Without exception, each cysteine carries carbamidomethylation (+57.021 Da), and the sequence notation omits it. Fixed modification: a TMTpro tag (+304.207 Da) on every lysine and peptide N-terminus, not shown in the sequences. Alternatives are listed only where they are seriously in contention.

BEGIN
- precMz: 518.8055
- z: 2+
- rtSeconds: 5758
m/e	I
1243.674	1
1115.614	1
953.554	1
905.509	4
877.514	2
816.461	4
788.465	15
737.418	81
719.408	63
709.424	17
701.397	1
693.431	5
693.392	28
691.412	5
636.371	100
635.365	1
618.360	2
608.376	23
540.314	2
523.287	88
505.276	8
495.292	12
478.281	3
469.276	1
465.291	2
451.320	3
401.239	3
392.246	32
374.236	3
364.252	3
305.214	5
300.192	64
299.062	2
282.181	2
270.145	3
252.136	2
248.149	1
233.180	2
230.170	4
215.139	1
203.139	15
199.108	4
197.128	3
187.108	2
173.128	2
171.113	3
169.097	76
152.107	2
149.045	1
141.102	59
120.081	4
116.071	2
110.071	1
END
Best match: SMLTPAL
Conf.: confident, 99%
Molecular formula: C40[13C]7H82N8[15N]2O13S | Monoisotopic mass: 1035.5959 Da | Precursor error: +0.5 ppm | Intensity explained: 88% | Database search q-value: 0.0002 | From protein: Serine hydrolase RBBP9 (Rbbp9, O88350) | Organism: Rattus norvegicus | Neutral mass: 1035.596 Da
Fragment annotation: 203.139 [y2]; 300.192 [y3]; 401.239 [y4]; 392.246 [b1]; 523.287 [b2]; 636.371 [b3]; 737.418 [b4]; 905.509 [b6]; 282.181 [y3-H2O]; 505.276 [b2-H2O]; 618.360 [b3-H2O]; 719.408 [b4-H2O]; 816.461 [b5-H2O]; 364.252 [a1]; 495.292 [a2]; 608.376 [a3]; 709.424 [a4]; 877.514 [a6]; 141.102 [int PA-CO]; 169.097 [int PA]; 171.113 [int TP-CO]; 197.128 [int LT-H2O]; 199.108 [int TP]; 215.139 [int LT]; 252.136 [int TPA-H2O]; 270.145 [int TPA]; 305.214 [cleaved tag]

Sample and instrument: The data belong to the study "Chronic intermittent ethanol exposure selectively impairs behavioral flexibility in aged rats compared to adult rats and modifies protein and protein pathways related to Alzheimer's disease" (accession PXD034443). The sample comes from Rattus norvegicus. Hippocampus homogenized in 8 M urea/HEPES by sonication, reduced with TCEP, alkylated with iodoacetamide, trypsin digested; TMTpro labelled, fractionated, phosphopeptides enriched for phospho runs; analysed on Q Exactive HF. Sample conditions: material: hippocampus; time: young adult (8 weeks old at start); tmt mix: ethanol gavage and water gavage rats; fraction: 8. The peptides come from proteins digested with trypsin. Measurements were performed with Q Exactive HF as the instrument.